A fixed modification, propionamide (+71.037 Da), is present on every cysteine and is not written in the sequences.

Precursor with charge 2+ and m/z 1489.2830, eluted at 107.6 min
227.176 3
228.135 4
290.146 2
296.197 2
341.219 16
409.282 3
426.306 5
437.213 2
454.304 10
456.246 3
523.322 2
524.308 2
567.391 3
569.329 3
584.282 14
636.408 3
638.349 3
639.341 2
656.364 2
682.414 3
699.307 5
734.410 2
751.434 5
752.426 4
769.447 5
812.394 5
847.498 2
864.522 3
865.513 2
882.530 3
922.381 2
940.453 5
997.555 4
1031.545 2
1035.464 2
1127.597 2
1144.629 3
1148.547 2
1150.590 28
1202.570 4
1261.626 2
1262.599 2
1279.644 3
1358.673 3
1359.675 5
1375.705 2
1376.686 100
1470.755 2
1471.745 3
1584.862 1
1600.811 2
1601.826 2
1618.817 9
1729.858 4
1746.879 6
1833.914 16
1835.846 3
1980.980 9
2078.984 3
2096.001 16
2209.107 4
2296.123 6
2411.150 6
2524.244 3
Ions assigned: y2 +DR at 290.146, y3 +F at 437.213, y4 +F at 584.282, y5 +D at 699.307, y6 +L at 812.394, y7 +Q at 940.453, y9 +PL at 1150.590, y10 +E at 1279.644, y11 +P at 1376.686, y13 +EI at 1618.817, y14 +Q at 1746.879, y15 +S at 1833.914, y16 +F at 1980.980, y17 +D at 2096.001, y18 +I at 2209.107, y19 +S at 2296.123, y19++ at 1148.547, y20 +D at 2411.150, y21 +L at 2524.244, y21++ at 1262.599, b2 +IL at 227.176, b3 +N at 341.219, b4 +I at 454.304, b5 +L at 567.391, b6 +D at 682.414, b7 +S at 769.447, b8 +I at 882.530, b9 +D at 997.555, b10 +F at 1144.629, b14 at 1601.826, y10-H2O at 1261.626, y11-H2O at 1358.673, y11-NH3 at 1359.675, y13-H2O at 1600.811, y14-NH3 at 1729.858, y17-NH3 at 2078.984, b7-H2O at 751.434, b7-NH3 at 752.426, b8-H2O at 864.522, b8-NH3 at 865.513, b10-NH3 at 1127.597, b13-H2O at 1470.755, b13-NH3 at 1471.745, a4 at 426.306, internal-LN at 228.135, internal-NILD at 456.246
Rank 1: ILNILDSIDFSQEIPEPLQLDFFDR
Probability correct: 0.90
Other contenders: none in contention
Mods: none
Molecular formula: C137H209N31O43
Calculated monoisotopic mass: 2976.5121 Da
Precursor error: +13.2 ppm
Matched intensity: 89%
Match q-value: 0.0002
Protein match: Nuclear pore complex protein Nup205 (NUP205, Q92621)
Species: Homo sapiens
Observed mass: 2976.551 Da
Residues the ladder does not order: E13-I14, P17-L18, D24-R25

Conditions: The sample was prepared from Homo sapiens. The sample: material: anti-Flag immunoprecipitate from whole-cell lysate; extract: Flag affinity pull-down, SDS-PAGE gel bands. Cleavage enzyme: trypsin. Peptides were fragmented with HCD and the spectra were recorded on Q Exactive HF.